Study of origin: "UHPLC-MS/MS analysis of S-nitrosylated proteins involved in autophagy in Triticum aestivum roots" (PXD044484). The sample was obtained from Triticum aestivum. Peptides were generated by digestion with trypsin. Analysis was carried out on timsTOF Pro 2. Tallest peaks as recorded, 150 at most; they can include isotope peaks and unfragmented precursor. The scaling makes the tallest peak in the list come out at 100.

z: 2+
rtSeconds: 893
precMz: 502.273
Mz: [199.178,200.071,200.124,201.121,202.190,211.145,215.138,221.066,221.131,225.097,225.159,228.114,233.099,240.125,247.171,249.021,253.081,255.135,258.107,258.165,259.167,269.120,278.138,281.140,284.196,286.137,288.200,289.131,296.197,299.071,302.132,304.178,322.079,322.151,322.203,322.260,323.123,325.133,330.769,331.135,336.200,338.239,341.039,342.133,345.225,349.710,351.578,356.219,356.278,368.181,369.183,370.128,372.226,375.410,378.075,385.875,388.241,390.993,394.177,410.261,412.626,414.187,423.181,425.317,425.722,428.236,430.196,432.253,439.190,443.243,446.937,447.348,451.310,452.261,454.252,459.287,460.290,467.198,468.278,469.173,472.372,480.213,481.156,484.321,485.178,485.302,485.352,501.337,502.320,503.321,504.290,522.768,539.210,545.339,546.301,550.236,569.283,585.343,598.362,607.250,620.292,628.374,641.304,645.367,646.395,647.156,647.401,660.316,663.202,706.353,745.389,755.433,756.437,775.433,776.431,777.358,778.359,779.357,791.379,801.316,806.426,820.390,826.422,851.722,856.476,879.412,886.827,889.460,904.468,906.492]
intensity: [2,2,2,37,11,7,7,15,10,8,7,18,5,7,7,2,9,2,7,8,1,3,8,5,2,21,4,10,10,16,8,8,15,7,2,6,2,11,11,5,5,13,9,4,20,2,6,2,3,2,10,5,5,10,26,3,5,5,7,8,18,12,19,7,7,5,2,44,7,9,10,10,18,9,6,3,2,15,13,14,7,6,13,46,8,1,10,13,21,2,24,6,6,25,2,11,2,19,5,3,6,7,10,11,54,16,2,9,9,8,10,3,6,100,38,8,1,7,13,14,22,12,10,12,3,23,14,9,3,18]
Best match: VEETLSGLR
Match confidence: 99%
PTMs: none | Formula: C42H74N12O16 | Monoisotopic mass: 1002.5346 Da | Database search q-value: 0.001 | Precursor neutral mass: 1002.531 Da | Order not fixed by the main ion series: L8-R9
Fragment matches: 201.121 is a2, 288.200 is y2, 345.225 is y3, 432.253 is y4, 545.339 is y5, 628.374 is y6-H2O, 641.304 is b6-H2O, 646.395 is y6, 647.401 is y6 isotope, 775.433 is y7, 776.431 is y7 isotope, 904.468 is y8